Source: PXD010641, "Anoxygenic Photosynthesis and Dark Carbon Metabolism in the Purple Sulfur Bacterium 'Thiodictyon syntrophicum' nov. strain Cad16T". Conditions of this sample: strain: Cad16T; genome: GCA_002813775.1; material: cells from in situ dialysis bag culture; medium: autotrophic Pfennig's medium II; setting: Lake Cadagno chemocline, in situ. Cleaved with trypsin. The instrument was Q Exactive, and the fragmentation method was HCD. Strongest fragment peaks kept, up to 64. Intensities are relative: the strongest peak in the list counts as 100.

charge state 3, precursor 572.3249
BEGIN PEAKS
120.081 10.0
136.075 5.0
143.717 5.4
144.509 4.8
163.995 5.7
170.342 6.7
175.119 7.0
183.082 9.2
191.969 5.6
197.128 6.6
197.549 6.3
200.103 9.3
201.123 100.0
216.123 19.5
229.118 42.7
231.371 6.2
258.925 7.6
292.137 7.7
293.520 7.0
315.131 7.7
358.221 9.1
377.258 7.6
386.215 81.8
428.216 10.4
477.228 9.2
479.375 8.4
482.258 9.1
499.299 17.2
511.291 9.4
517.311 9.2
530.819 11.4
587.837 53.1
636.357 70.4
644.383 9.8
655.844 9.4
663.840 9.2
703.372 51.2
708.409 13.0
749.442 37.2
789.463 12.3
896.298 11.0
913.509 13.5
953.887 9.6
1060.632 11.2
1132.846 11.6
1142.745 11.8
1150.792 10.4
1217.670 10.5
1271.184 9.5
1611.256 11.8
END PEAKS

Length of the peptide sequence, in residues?
Length: 18 residues.

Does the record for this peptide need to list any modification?
No, none to report.

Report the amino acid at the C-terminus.
Arginine, R.

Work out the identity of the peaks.
175.119 -> y1, 200.103 -> int. AGA, 201.123 -> a2, 229.118 -> b2, 386.215 -> y4, 428.216 -> b5, 499.299 -> y5, 530.819 -> y10 2+, 587.837 -> y12 2+, 636.357 -> y6, 644.383 -> y13 2+, 708.409 -> y15 2+, 749.442 -> y7, 1060.632 -> y10

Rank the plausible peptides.
DLAGALGGPTLIHLPGGR (99%)

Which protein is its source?
Peptidase M14 (THSYN_20185, A0A2K8UBR1), residues 19 to 36.

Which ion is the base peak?
m/z 201.123 corresponds to a2, i.e. the first 2 residues (DL), charge 1+, minus CO.

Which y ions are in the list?
y1, y4, y5, y6, y7, y10, y12, y13 and y15.

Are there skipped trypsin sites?
Zero missed sites.